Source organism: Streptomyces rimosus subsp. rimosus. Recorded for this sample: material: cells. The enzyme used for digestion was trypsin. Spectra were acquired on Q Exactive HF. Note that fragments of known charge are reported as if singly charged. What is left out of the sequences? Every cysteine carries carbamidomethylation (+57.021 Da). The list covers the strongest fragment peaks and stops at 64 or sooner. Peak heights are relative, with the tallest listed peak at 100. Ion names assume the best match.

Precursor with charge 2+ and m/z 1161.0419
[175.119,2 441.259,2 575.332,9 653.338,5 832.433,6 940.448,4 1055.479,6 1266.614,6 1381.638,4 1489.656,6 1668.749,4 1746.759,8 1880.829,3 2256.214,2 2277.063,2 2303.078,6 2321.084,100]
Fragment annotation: 175.119 (y1) | 441.259 (b4) | 575.332 (y4) | 653.338 (b6) | 832.433 (y7) | 940.448 (b9) | 1055.479 (b10) | 1266.614 (y11) | 1381.638 (y12) | 1489.656 (b14) | 1668.749 (y15) | 1746.759 (b17) | 1880.829 (y17) | 2321.084 (precursor)
Candidates, best first: {"ANVRPDTADDAFTDAADWLTR": "90%"}
Matched intensity: 94%
Protein: Prephenate dehydratase (pheA, A0ABY3Z366)
Measured neutral mass: 2320.069 Da